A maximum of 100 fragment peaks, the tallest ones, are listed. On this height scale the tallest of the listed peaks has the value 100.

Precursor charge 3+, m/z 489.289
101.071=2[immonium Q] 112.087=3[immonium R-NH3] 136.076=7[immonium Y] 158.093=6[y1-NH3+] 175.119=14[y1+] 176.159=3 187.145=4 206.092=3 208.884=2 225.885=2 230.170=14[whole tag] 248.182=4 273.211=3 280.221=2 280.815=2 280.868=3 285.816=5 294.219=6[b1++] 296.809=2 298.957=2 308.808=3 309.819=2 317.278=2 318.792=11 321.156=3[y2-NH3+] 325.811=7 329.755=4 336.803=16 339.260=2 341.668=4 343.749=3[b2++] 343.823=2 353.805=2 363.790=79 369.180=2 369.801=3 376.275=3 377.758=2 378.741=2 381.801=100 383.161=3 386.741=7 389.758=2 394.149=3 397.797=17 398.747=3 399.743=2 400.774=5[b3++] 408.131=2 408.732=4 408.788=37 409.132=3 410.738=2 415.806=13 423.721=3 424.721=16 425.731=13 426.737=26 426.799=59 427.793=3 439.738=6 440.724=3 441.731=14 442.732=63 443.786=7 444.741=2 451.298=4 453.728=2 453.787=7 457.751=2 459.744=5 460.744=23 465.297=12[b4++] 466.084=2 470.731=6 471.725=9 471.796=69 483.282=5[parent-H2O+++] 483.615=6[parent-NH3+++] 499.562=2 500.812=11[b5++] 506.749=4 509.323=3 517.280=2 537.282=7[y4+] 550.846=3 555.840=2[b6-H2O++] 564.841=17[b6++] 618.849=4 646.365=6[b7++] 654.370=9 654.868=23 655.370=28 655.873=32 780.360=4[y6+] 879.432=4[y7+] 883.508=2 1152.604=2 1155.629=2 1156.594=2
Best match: [+229.1629]-K[+229.1629]VNEAQYR (0.90)
Theoretical neutral mass: 1464.8455 Da | Intensity explained: 14% | Bond coverage: 7 of 7 | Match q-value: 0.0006 | Residues whose order the peaks leave open: none

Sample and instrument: The biological source of the sample is Mus musculus. Sample details: material: brain; tmt mix: wobbler and wild type; fraction: 12. The protein sample was treated with trypsin for digestion. Measurements were performed with Q Exactive as the instrument.